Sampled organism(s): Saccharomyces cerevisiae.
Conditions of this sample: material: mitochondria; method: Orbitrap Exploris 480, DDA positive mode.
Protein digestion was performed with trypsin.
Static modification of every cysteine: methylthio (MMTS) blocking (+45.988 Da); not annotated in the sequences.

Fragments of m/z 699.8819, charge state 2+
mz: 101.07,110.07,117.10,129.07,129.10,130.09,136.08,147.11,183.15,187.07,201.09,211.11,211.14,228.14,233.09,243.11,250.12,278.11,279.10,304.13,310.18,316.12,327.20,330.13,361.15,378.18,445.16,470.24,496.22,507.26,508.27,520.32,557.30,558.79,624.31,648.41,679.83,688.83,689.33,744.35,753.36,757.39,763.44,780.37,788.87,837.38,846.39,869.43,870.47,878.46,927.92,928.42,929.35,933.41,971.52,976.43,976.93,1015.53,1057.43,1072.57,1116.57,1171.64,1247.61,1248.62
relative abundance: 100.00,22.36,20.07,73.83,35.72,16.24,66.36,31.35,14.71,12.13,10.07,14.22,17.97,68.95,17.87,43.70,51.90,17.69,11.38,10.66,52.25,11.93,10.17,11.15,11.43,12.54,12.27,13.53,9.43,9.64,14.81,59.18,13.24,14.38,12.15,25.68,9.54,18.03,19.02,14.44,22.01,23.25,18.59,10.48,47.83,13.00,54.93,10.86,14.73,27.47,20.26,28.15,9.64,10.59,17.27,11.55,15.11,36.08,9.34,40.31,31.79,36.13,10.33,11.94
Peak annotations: 147.11 y(1) | 470.24 y(4) | 757.39 y(7) | 870.47 y(8) | 971.52 y(9) | 1072.57 y(10) | 1171.64 y(11) | 228.14 b(2) | 327.20 b(3) | 129.10 y(1)-H2O | 130.09 y(1)-NH3 | 211.11 b(2)-NH3 | 310.18 b(3)-NH3 | 101.07 imm. Q | 110.07 imm. H
Possible identities:
1. VQVTTLSSIHEGK: 99%
PTMs: none
Elemental formula: C60H103N17O21
Error: -1.6 ppm
Matched intensity: 32%
Source protein: Altered inheritance of mitochondria protein 9, mitochondrial (AIM9, P40053)
Order taken from the database: V1-Q2, S7-I9, H10-G12